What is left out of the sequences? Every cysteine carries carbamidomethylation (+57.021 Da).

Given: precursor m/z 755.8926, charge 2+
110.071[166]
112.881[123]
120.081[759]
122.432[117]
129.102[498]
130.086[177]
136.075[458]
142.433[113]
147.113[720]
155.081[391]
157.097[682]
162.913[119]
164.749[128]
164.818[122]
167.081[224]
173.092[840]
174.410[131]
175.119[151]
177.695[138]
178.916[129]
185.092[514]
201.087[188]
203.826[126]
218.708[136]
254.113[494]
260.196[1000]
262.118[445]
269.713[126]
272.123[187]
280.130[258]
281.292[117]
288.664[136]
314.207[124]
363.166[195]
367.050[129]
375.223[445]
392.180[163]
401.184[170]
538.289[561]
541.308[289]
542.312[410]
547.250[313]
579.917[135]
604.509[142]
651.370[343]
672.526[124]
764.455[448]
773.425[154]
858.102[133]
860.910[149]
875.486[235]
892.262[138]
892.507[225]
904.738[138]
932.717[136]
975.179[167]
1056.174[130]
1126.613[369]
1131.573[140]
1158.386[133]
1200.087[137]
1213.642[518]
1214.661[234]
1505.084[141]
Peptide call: Q(deam)APSSFQLLYDLK [0.99]
Calculated monoisotopic mass: 1509.7715 Da
Explained intensity: 63%
From protein: C-1-tetrahydrofolate synthase, cytoplasmic (MTHFD1, P11586)
Neutral mass: 1509.771 Da
Marked peaks:
mz,ion
260.196,y2
173.092,a2
120.081,imm. F
147.113,y1
157.097,internal PS-CO
538.289,y4
1213.642,y10
185.092,internal PS
129.102,y1-H2O
254.113,internal PSS-H2O
136.075,imm. Y
764.455,y6
375.223,y3
1126.613,y9
651.370,y5
547.250,internal PSSFQ
280.130,b3-H2O
875.486,y7-NH3
892.507,y7
167.081,internal PS-H2O
363.166,internal SFQ
201.087,b2
272.123,internal PSS
130.086,y1-NH3
392.180,internal LYD

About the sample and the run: The sample is from Homo sapiens. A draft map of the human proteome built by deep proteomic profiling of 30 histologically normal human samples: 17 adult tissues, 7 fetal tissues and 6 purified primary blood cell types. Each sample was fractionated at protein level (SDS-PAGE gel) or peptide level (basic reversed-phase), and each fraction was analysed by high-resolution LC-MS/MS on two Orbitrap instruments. The sample: clinical group: histologically normal; time: adult; material: liver; extract: basic reversed-phase peptide fractionation; method: basic reversed-phase fractionation, LTQ Orbitrap Velos; fraction: 20. Precursor fragmentation: HCD.